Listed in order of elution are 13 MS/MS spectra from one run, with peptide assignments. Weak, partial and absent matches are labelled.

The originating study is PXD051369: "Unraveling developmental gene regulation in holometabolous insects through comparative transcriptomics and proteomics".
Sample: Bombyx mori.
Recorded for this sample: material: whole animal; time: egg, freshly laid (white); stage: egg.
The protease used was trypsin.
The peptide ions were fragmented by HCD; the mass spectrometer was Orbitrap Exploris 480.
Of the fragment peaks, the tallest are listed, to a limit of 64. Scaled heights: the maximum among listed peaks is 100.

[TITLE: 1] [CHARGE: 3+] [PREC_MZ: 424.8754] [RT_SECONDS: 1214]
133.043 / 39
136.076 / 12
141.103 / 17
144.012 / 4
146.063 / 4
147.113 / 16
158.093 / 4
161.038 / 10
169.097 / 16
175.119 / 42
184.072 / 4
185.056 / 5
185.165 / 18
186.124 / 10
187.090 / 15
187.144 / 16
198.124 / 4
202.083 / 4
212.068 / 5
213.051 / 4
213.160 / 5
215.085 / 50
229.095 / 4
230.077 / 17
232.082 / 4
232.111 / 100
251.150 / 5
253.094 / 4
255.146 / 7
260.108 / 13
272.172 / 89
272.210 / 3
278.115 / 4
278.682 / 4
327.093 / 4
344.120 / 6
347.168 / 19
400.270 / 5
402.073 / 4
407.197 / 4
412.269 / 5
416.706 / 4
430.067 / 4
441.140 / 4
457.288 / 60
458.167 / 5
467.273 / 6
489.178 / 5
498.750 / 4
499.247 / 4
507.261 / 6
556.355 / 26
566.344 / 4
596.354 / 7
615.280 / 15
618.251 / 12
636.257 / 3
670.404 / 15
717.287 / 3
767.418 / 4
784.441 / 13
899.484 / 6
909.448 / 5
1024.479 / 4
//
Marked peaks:
a1	133.043
y1-NH3	158.093
y1	175.119
internal-ND-CO	202.083
internal-NN	229.095
internal-ND	230.077
a2	232.111
y2-NH3	255.146
b2	260.108
y2	272.172
y4++	278.682
internal-NDN	344.120
y3	457.288
internal-NDNN	458.167
b4	489.178
y8-NH3++	498.750
y8-NH3++ 13C	499.247
y8++	507.261
y4	556.355
y5	670.404
y6-NH3	767.418
y6	784.441
y7	899.484
Leading candidate: C[Carbamidomethyl]VNDNNVK[Carbamidomethyl]PR [medium]

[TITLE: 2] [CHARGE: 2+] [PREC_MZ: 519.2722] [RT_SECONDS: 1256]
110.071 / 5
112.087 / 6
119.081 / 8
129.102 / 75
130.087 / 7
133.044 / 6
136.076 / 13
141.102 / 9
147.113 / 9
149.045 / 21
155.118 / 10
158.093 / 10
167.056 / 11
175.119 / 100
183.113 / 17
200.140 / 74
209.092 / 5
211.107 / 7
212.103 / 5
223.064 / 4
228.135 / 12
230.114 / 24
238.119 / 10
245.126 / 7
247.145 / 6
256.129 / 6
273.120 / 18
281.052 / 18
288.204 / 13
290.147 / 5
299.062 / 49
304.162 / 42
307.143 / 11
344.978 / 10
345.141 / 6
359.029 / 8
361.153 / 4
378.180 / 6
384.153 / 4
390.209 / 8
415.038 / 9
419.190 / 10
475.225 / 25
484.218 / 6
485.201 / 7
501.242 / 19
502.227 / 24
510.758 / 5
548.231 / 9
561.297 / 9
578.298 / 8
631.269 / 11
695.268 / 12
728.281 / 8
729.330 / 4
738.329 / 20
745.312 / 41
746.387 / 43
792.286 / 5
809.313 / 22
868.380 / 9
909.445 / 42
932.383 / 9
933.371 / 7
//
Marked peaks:
imm R-NH3	112.087
imm Y	136.076
y1-NH3	158.093
y1	175.119
internal-GQS	273.120
y2	288.204
prec-NH3++	510.758
y5	561.297
y7	746.387
y8	909.445
Leading candidate: KYGQSGEIR [high]
Monoisotopic mass: 1036.5302 Da; Explained intensity: 25%; Cleavage: one end was not made by the enzyme

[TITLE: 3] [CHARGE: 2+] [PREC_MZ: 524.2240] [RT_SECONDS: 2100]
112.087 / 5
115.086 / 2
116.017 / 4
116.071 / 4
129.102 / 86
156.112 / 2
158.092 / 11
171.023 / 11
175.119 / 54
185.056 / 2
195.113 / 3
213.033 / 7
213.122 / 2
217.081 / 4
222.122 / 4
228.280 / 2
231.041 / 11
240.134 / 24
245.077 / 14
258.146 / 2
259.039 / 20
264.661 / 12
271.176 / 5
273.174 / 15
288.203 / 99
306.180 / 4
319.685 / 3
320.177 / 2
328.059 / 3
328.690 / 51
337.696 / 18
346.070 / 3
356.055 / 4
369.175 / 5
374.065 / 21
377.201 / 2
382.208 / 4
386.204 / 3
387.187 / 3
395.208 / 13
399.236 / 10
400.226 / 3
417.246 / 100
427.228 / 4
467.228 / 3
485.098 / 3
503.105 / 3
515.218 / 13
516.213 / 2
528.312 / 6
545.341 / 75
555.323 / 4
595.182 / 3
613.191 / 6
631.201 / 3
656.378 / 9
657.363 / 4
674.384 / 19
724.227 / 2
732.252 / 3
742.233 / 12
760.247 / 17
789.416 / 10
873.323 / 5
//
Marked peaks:
imm R-NH3	112.087
a1	116.017
y1-NH3	158.092
y1	175.119
internal-DE-CO	217.081
a2	231.041
internal-EK-H2O	240.134
internal-DE	245.077
internal-EK	258.146
b2	259.039
y4-NH3++	264.661
y2-NH3	271.176
y4++	273.174
y2	288.203
y5-H2O++	328.690
y5++	337.696
a3	346.070
b3-H2O	356.055
internal-EKE-H2O	369.175
b3	374.065
y6-H2O++	386.204
internal-EKE	387.187
y6++	395.208
y3-H2O	399.236
y3	417.246
b4-H2O	485.098
b4	503.105
prec-H2O++	515.218
y4-NH3	528.312
y4	545.341
b5-H2O	613.191
b5	631.201
y5-H2O	656.378
y5-NH3	657.363
y5	674.384
a6	732.252
b6-H2O	742.233
b6	760.247
y6	789.416
b7	873.323
Leading candidate: C[Pyro-carbamidomethyl]DDEKELR [medium]

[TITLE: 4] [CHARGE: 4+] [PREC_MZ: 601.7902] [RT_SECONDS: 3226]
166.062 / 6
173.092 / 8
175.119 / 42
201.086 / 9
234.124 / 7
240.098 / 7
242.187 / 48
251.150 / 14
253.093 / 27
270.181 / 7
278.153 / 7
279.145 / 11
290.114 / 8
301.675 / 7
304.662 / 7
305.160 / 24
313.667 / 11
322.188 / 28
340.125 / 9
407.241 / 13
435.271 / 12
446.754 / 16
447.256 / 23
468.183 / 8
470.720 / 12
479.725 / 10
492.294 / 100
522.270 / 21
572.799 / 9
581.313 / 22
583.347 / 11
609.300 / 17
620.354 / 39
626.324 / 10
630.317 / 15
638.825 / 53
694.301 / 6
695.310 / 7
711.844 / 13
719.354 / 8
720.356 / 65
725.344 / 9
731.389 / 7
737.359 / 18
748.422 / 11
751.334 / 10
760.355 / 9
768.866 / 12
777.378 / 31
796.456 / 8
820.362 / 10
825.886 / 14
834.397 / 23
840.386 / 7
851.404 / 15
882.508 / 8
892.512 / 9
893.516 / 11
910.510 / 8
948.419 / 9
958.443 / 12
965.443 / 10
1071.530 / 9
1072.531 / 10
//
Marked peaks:
y1	175.119
a2	242.187
internal-IH	251.150
internal-HD	253.093
b2	270.181
y2-NH3	305.160
y2	322.188
internal-HDS	340.125
b3	407.241
y3	435.271
internal-HDSQ	468.183
y4	492.294
b4	522.270
y9-NH3++	572.799
y9++	581.313
b5	609.300
y5	620.354
y10-NH3++	630.317
y10++	638.825
y11-NH3++	711.844
b6-H2O	719.354
y11++	720.356
y6-NH3	731.389
b6	737.359
y12-NH3++	768.866
y12++	777.378
b13-NH3++	820.362
y13-NH3++	825.886
y13++	834.397
b7	851.404
b8-NH3	948.419
b8	965.443
Leading candidate: [Carbamyl]-IIHDSQNNYDREQQQGLFR [fairly high]
Monoisotopic mass: 2403.1316 Da; Explained intensity: 71%; From protein: Vitellogenin (A0A8R2M827)

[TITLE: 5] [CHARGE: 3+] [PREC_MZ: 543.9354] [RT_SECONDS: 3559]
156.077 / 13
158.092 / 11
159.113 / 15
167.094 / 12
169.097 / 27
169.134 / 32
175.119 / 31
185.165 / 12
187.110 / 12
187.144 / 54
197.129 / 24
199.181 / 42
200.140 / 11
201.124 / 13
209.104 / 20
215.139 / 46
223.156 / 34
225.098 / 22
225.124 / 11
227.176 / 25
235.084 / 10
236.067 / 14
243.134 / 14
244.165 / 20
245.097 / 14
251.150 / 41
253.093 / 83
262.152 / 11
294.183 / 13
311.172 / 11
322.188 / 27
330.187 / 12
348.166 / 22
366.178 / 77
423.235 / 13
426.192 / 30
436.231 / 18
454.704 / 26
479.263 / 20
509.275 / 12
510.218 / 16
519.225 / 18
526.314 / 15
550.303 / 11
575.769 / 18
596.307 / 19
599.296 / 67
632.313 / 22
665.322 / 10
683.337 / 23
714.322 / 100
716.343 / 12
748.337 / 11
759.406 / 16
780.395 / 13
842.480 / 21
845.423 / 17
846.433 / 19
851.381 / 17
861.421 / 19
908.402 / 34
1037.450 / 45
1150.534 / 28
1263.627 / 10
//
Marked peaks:
y1-NH3	158.092
y1	175.119
internal-LI-CO	199.181
a2	201.124
internal-IE-CO	215.139
internal-HL-CO	223.156
internal-DH-CO	225.098
internal-IE-H2O	225.124
internal-LI	227.176
internal-IE	243.134
internal-HL	251.150
internal-DH	253.093
y2	322.188
b3-H2O	348.166
b3	366.178
y6++	426.192
y3	436.231
y7++	454.704
b4	479.263
y8-H2O++	510.218
y8++	519.225
y9++	575.769
y4	599.296
y10++	632.313
y5	714.322
y6	851.381
y7	908.402
y8	1037.450
y9	1150.534
Leading candidate: IDHLIEGHDYNFR selected as M+1 [high]
Monoisotopic mass: 1627.7743 Da; Explained intensity: 62%

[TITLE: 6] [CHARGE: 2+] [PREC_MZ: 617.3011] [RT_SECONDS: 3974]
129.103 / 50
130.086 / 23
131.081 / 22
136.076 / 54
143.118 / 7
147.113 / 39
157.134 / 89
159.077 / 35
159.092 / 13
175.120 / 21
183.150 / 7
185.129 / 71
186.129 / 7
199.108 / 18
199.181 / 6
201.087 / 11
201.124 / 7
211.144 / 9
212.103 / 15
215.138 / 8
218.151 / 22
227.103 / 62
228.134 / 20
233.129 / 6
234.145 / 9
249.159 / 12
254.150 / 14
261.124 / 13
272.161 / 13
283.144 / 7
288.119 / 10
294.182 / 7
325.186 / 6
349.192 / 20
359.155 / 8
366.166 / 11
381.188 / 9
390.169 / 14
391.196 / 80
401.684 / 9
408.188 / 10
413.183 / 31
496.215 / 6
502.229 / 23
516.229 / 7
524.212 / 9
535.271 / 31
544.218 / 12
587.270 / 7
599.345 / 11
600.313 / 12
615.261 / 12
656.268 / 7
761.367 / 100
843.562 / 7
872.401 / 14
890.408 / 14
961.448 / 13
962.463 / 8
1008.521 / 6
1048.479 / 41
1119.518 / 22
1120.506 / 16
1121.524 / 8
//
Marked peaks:
y1-H2O	129.103
y1-NH3	130.086
internal-AS-CO	131.081
y1	147.113
a2	157.134
internal-AS	159.077
imm W	159.092
b2	185.129
internal-EP-CO	199.108
internal-AE	201.087
y2-NH3	201.124
y2	218.151
internal-EP	227.103
b3-H2O	254.150
b3	272.161
internal-SAE	288.119
b4-H2O	325.186
y3	349.192
internal-ASAE	359.155
y6++	381.188
internal-PEW	413.183
y9-NH3++	516.229
y4	535.271
internal-PEWMA	615.261
y6	761.367
y7-H2O	872.401
y7	890.408
y8	961.448
y9	1048.479
y10	1119.518
Leading candidate: IASAEPEWMAK selected as M+1 [fairly high]
Monoisotopic mass: 1231.5907 Da; Explained intensity: 64%; From protein: COP9 signalosome complex subunit 4 (A0A8R2R4I3)

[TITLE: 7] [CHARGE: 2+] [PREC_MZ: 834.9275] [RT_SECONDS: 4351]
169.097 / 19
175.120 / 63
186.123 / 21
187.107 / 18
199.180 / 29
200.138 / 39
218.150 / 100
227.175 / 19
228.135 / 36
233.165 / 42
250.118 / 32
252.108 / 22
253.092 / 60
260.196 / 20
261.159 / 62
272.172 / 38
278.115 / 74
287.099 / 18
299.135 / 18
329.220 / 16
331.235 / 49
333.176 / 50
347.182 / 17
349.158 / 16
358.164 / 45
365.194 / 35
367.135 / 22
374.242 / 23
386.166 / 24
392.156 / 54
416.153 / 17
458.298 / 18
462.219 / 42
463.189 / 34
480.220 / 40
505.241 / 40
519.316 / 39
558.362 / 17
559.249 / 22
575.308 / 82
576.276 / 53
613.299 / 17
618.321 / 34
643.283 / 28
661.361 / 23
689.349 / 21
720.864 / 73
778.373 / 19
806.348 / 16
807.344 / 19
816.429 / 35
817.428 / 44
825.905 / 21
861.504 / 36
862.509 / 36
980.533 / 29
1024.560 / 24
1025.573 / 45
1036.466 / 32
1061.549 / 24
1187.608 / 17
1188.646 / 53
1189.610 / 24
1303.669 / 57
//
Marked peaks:
a2	200.138
y2	218.150
b2	228.135
y3	331.235
b3-H2O	347.182
b3	365.194
internal-NHD	367.135
internal-HDY	416.153
b4-NH3	463.189
b4	480.220
y5	519.316
b5	643.283
b6	806.348
y9	861.504
y9 13C	862.509
y10	1024.560
Leading candidate: INHDYYGTAISTLAK selected as M+2 [high]
Monoisotopic mass: 1665.8362 Da; Explained intensity: 26%; From protein: UDP-galactose 4-epimerase (692916, Q2F5U7)

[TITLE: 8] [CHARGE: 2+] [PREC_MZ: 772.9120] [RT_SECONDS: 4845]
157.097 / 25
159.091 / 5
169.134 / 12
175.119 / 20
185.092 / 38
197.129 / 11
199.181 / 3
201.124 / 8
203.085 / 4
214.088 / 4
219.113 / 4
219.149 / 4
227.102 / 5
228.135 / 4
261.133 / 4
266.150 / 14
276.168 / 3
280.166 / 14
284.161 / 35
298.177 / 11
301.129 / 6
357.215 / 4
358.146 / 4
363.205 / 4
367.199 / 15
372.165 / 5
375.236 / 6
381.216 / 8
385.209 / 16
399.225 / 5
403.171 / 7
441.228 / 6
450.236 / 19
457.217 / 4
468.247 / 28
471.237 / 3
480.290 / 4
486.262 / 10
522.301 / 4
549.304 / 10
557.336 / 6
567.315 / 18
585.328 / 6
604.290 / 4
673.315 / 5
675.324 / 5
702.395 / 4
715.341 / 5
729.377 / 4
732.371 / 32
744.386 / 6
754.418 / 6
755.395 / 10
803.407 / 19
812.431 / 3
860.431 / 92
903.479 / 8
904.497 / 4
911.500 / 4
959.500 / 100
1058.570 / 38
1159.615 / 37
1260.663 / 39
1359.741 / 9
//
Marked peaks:
a2	157.097
internal-PV-CO	169.134
y1	175.119
b2	185.092
internal-PV	197.129
internal-VT	201.124
internal-VGA	228.135
b3-H2O	266.150
y2	276.168
internal-PVT-H2O	280.166
b3	284.161
internal-PVT	298.177
a4	357.215
internal-PME	358.146
b4-H2O	367.199
y3	375.236
b4	385.209
internal-PVTT	399.225
b5-H2O	468.247
b5	486.262
b6-H2O	567.315
b6	585.328
y6-NH3	715.341
y6	732.371
y7	803.407
y8	860.431
y9	959.500
y10	1058.570
y11	1159.615
y12	1260.663
y13	1359.741
Leading candidate: SPVTTVVGAPMEVTR selected as M+1 [high]
Monoisotopic mass: 1542.8076 Da; Explained intensity: 79%; From protein: Acyltransferase (MOGAT2, A0A0G3EZA8)

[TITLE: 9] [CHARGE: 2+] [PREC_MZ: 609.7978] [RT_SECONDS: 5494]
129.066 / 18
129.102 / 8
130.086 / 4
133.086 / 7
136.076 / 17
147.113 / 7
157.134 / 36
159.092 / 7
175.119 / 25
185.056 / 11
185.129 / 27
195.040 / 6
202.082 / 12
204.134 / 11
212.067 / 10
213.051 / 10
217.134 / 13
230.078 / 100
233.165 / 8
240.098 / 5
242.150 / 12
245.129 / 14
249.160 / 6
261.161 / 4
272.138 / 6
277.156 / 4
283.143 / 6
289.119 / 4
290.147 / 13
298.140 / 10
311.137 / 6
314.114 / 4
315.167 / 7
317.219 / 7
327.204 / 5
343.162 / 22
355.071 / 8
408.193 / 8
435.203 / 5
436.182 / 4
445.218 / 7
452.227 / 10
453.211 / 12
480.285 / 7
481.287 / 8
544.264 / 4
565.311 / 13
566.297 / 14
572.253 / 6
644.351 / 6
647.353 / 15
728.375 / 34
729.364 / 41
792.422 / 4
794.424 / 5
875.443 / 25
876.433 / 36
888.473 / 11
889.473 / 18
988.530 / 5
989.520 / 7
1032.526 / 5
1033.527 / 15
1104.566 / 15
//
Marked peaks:
imm Y	136.076
y1	175.119
a2	202.082
b2-H2O	212.067
b2-NH3	213.051
b2	230.078
internal-LF-CO	233.165
internal-YI-CO	249.160
internal-LF	261.161
y2-H2O	272.138
internal-YI	277.156
y2	290.147
a3	315.167
b3	343.162
y3-H2O	435.203
y3-NH3	436.182
y3	453.211
y4	566.297
y5	729.364
y6	876.433
y7	989.520
Leading candidate: DNLFYIYN[Deamidated]R [medium]; DNLFYIYNR selected as M+1 [very low]

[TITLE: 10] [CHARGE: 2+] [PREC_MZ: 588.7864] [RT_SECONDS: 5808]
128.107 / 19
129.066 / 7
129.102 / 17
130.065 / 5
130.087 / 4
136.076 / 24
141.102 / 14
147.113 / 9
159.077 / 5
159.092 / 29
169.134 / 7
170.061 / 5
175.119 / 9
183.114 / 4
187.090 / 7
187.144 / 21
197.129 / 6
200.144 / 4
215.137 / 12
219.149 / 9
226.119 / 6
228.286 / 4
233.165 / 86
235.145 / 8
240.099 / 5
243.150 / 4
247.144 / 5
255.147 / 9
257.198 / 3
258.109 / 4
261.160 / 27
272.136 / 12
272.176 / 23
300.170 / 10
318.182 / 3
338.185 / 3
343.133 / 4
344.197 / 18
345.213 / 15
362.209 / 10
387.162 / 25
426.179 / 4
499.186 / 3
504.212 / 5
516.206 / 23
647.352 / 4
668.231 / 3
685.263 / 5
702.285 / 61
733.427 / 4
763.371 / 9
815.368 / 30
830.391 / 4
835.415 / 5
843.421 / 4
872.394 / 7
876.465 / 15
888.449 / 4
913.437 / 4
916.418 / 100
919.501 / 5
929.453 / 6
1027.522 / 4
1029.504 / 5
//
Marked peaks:
imm W	159.092
y1	175.119
internal-IT-CO	187.144
internal-IT-H2O	197.129
internal-IT	215.137
a2	233.165
b2-H2O	243.150
b2	261.160
y2	272.136
internal-LW-CO	272.176
internal-LW	300.170
y5-NH3++	343.133
b3-H2O	344.197
b3	362.209
y3	387.162
y4	516.206
y5-NH3	685.263
y5	702.285
y6	815.368
y7	916.418
y8	1029.504
Leading candidate: FITLWEDN[Ammonia-loss]R [medium]

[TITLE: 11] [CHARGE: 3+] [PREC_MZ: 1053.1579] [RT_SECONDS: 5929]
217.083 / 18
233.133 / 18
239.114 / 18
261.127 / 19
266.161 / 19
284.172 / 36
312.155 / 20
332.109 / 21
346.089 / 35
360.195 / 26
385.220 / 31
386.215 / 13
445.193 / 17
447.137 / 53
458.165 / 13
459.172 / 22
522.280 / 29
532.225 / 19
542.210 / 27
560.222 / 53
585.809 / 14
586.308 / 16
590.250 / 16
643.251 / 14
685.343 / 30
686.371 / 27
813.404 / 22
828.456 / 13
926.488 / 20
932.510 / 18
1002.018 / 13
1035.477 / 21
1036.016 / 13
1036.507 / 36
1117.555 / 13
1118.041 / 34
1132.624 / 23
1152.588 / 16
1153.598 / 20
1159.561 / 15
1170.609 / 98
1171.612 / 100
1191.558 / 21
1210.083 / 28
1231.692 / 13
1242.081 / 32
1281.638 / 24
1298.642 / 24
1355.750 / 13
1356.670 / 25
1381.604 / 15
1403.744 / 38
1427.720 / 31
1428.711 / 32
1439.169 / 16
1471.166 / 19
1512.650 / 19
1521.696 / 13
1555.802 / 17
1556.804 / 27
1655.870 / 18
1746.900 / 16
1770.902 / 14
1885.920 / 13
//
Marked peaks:
internal-TD	217.083
internal-HT	239.114
y2-H2O	266.161
y2	284.172
b3-H2O	312.155
internal-TDD	332.109
internal-DDD	346.089
y3	385.220
b4	445.193
internal-TDDD	447.137
internal-DDDL	459.172
y4	522.280
a5	532.225
b5-H2O	542.210
b5	560.222
y9++	585.809
y9++ 13C	586.308
y5	685.343
y6	813.404
y7	926.488
y16++	1036.507
y17++	1118.041
y9-H2O	1152.588
y9-NH3	1153.598
y18-CH4SO++	1159.561
y9	1170.609
y9 13C	1171.612
y18++	1191.558
y19-CH4SO++	1210.083
y19++	1242.081
y10-H2O	1281.638
y20++	1298.642
y11	1428.711
y23-CH4SO++	1439.169
y23++	1471.166
y24++	1521.696
y12	1556.804
y13	1655.870
y14	1770.902
y15	1885.920
Leading candidate: ITDDDLTM[Oxidation]YWDDVKEQ[Deamidated]PFLQYHTHK selected as M+2 [fairly high]; ITDDDLTM[Oxidation]YWDDVKEQPFLQYHTHK selected as M+3 [very low]
Monoisotopic mass: 3154.4230 Da; Explained intensity: 72%

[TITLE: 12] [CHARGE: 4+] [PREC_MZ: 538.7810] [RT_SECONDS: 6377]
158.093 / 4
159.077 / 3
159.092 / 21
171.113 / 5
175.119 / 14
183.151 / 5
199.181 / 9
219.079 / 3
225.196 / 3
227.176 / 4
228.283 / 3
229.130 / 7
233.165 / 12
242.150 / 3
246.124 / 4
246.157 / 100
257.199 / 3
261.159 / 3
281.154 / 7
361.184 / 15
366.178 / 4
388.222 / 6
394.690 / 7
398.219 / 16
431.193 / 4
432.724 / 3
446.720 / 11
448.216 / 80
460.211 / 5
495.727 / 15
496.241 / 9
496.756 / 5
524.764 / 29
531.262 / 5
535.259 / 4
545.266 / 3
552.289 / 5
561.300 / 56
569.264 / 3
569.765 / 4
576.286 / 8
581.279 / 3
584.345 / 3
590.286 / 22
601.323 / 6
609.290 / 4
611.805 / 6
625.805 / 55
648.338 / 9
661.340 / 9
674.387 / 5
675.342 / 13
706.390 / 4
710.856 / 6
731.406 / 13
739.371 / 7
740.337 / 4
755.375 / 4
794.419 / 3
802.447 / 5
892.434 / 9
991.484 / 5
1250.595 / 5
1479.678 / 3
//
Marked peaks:
y1-NH3	158.093
internal-AV	171.113
y1	175.119
internal-LI-CO	199.181
internal-LI	227.176
y2-NH3	229.130
a2	233.165
internal-AVA	242.150
y2	246.157
b2	261.159
y5++	281.154
y3	361.184
internal-HID	366.178
b3	398.219
y4-NH3	431.193
b7++	446.720
y4	448.216
b9++	524.764
y5	561.300
b10-H2O++	581.279
b10++	590.286
b11++	625.805
y6	674.387
b12++	675.342
b13++	710.856
y7	731.406
b14++	739.371
b6	755.375
y8	802.447
b7	892.434
b11	1250.595
Leading candidate: IFHIDEHVGMAVAGLISDAR selected as M+1 [high]
Monoisotopic mass: 2150.0943 Da; Explained intensity: 74%; From protein: Proteasome subunit alpha type (732922, Q1HQ44)

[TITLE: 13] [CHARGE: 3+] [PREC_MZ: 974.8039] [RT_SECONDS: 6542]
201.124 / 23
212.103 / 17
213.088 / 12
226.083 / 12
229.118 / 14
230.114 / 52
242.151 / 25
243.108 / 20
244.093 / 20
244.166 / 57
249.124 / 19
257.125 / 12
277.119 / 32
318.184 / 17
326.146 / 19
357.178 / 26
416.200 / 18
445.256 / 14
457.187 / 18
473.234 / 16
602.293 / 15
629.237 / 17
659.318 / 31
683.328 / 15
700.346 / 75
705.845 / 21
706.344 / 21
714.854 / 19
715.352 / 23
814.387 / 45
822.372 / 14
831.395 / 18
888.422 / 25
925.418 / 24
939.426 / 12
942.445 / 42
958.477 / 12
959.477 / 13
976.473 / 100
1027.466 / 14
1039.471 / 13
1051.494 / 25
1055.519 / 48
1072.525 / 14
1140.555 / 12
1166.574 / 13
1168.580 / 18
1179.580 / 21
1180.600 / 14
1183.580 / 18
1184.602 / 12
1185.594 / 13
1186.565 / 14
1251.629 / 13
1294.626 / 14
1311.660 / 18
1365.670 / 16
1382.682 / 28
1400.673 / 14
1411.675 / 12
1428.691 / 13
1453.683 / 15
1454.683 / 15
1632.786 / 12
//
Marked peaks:
y9	939.426
Leading candidate: SGGFVVGVGGVESC[Carbamidomethyl]FLTQLSAGPDTHDAR selected as M+2 [low]